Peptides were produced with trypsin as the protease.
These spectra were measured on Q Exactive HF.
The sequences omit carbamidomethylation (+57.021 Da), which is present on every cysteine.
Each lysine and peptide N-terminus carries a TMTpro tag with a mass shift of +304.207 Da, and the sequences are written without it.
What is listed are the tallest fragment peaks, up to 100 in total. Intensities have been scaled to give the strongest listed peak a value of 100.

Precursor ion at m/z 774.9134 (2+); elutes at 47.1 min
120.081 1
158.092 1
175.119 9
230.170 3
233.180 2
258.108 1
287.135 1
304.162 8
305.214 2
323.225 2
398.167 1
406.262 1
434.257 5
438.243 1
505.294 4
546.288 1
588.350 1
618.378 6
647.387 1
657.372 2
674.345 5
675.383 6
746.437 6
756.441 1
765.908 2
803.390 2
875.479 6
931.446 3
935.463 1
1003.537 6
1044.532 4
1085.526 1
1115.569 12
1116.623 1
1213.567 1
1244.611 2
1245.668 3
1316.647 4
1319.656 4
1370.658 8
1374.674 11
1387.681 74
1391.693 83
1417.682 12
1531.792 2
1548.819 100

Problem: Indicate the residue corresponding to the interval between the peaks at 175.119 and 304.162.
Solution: The gap is 129.043, which matches glutamate (E), residue mass 129.043.

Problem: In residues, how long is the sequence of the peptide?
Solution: It contains 10 residues.

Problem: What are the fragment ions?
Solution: y1 +R = 175.119; y2 +E = 304.162; y4 +LE = 546.288; y5 +Q = 674.345; y6 +E = 803.390; y7 +Q = 931.446; y8 +L = 1044.532; y9 +A = 1115.569; b1 +E = 434.257; b2 +A = 505.294; b3 +L = 618.378; b4 +Q = 746.437; b5 +E = 875.479; b6 +Q = 1003.537; b7 +L = 1116.623; b8 +E = 1245.668; y1-NH3 = 158.092; y2-NH3 = 287.135; a1 = 406.262; prec-H2O^2 = 765.908; prec = 1548.819; whole tag = 305.214

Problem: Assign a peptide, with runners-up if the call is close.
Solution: EALQEQLEER
Posterior probability: 0.99

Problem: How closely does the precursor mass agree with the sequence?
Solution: The calculated m/z comes out at 774.9131, for an error of +0.4 ppm.

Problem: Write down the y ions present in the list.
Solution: y1, y2, y4, y5, y6, y7, y8 and y9.